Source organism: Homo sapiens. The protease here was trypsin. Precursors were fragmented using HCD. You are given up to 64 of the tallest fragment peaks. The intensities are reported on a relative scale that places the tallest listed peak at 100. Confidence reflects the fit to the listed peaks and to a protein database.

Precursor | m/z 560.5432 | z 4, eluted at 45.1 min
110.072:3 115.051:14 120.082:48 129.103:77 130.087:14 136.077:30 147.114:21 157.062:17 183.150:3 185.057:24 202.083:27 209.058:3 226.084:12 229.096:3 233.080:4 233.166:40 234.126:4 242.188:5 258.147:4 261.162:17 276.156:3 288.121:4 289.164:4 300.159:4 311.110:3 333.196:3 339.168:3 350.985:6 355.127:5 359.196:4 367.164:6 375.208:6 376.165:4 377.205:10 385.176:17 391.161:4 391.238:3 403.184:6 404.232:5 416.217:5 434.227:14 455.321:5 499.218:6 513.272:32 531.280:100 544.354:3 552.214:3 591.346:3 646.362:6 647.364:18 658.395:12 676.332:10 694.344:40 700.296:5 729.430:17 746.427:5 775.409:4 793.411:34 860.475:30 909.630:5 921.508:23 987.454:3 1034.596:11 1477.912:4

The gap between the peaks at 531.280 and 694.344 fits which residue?
The observed gap, 163.064, agrees with the residue mass of tyrosine (Y), 163.063.

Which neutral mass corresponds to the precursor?
From (m/z − 1.00728) × 4 we get 2238.144 Da.

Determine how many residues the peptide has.
20 residues in total.

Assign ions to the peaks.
{"F immonium": 120.082, "y1-H2O": 129.103, "y1-NH3": 130.087, "Y immonium": 136.077, "y1": 147.114, "b2-NH3": 185.057, "b2": 202.083, "int. NN": 229.096, "int. FI-CO": 233.166, "int. IK": 242.188, "y2-H2O": 258.147, "int. FI": 261.162, "y2": 276.156, "int. GTE": 288.121, "y3-H2O": 359.196, "int. NFI": 375.208, "int. NNF": 376.165, "y3": 377.205, "int. PGTE": 385.176, "int. KVY": 391.238, "y4-H2O": 416.217, "y4": 434.227, "y5-H2O": 513.272, "y5": 531.280, "y6-H2O": 676.332, "y6": 694.344, "b7-NH3": 700.296, "y7-H2O": 775.409, "y7": 793.411, "y8": 921.508, "y9": 1034.596}

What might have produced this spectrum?
SNQGSKDLNNFIKVYPGTEK, probability 99%

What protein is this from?
Sciellin (SCEL, O95171), residues 403 to 422.

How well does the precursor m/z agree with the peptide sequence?
The error is +7.0 ppm, given a calculated m/z of 560.5393.